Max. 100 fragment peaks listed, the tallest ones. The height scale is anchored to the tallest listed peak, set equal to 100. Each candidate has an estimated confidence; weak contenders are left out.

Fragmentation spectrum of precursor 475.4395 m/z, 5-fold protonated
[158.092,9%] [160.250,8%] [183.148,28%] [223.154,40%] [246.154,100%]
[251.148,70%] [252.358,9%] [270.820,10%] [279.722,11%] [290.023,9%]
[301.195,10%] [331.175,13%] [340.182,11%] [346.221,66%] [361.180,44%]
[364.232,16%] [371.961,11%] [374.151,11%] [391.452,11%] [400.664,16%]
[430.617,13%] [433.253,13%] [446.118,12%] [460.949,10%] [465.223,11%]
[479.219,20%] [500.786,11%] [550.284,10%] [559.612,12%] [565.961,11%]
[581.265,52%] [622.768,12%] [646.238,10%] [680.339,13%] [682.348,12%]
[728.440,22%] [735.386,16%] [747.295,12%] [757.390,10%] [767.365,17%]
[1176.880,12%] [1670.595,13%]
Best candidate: HLLPS[-18.0106]VVHYQQQGHSVGYDAR, fairly confident
Mods: dehydration on S5
Bond coverage: 9 of 20
Measured neutral mass: 2372.161 Da
Order not fixed by the main ion series: H1-L2, P4-V7, Y9-G13, S15-V16, G17-Y18, A20-R21
Assigned peaks:
m/z 158.092: y1-NH3
m/z 223.154: a2
m/z 246.154: y2
m/z 251.148: b2
m/z 346.221: b3-H2O
m/z 361.180: y3
m/z 364.232: b3
m/z 433.253: b8^2
m/z 581.265: y5
m/z 728.440: b7
m/z 735.386: b13^2
m/z 767.365: y7

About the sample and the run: The protease here was trypsin. Precursors were fragmented using HCD; instrument: Orbitrap Fusion Lumos.